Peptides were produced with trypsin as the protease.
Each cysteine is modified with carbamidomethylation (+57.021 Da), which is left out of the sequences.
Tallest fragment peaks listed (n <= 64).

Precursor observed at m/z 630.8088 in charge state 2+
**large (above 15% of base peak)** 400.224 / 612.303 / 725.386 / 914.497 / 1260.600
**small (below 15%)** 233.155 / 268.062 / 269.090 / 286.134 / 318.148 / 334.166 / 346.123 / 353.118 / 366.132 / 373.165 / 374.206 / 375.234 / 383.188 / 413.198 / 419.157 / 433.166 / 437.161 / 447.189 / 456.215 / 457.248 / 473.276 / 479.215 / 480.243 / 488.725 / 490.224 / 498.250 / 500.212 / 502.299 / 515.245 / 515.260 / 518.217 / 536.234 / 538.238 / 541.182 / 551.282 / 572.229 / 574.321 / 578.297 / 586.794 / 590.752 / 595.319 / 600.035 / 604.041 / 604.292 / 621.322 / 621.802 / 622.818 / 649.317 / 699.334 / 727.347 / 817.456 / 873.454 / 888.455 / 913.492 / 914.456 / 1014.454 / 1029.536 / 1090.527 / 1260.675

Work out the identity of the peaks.
| m/z | ion |
|---|---|
| 400.224 | y3 +PQR |
| 515.260 | y4 +D |
| 612.303 | y5 +P |
| 725.386 | y6 +I |
| 888.455 | y7 +Y |
| 1090.527 | y9 +DS |
| 286.134 | b3 +AVD |
| 373.165 | b4 +S |
| 536.234 | b5 +Y |
| 649.317 | b6 +I |
| 586.794 | y10-NH3²⁺ |
| 518.217 | b5-H2O |
| 621.322 | a6 |
| 621.802 | precursor-H2O²⁺ |
| 374.206 | YIP internal |

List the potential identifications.
AVDSYIPDPQR [99%]

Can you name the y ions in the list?
y3, y4, y5, y6, y7 and y9.

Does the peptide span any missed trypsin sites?
The peptide contains none.

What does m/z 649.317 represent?
m/z 649.317 represents b6, namely the first 6 residues (AVDSYI), charge 1+.

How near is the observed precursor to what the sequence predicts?
The calculated m/z is 630.8146, so the error is -9.2 ppm.